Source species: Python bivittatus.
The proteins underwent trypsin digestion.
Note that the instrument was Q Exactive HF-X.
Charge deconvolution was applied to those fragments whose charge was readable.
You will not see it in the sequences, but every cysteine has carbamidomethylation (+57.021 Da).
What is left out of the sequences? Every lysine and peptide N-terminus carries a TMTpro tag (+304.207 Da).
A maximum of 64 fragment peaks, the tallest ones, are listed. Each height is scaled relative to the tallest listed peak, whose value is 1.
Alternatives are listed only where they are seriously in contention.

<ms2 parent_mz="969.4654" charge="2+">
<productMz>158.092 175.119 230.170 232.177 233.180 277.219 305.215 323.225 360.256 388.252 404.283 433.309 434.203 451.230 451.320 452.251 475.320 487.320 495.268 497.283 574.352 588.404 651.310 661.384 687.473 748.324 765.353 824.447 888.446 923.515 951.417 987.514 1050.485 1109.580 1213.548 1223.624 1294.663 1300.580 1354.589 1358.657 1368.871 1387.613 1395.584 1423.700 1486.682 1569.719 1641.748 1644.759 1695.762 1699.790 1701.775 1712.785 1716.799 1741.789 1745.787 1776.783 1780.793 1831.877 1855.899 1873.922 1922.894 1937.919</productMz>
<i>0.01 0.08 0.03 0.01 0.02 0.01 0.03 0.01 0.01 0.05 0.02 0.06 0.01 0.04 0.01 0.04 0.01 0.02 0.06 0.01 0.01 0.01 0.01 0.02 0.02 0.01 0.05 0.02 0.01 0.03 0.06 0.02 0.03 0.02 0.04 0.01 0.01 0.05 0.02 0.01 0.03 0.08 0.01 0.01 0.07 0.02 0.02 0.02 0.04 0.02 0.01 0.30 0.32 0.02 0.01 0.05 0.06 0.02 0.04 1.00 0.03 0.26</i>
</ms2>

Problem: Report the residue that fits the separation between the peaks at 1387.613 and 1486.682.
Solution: Here the gap is 99.069, a match for valine (V) with its residue mass of 99.068.

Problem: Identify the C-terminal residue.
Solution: Arginine, symbol R.

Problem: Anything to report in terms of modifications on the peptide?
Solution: Yes (oxidation on M1).

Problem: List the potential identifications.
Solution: M(+15.99)VSSYVGENAEFER (0.99)

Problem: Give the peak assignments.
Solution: y1 = 175.119, y3 = 451.230, y5 = 651.310, y6 = 765.353, y8 = 951.417, y9 = 1050.485, y10 = 1213.548, y11 = 1300.580, y12 = 1387.613, y13 = 1486.682, b1 = 452.251, b5 = 888.446, b6 = 987.514, b10 = 1358.657, y1-NH3 = 158.092, y3-NH3 = 434.203, y6-NH3 = 748.324, b2-CH4SO = 487.320, b3-CH4SO = 574.352, b4-CH4SO = 661.384, b5-CH4SO = 824.447, b6-CH4SO = 923.515, b8-CH4SO = 1109.580, b9-CH4SO = 1223.624, b10-CH4SO = 1294.663, b11-CH4SO = 1423.700, b13-H2O = 1745.787, precursor = 1937.919, cleaved tag = 305.215

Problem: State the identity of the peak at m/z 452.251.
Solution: You are looking at b1 at m/z 452.251, which corresponds to the first residue (M), charge 1+.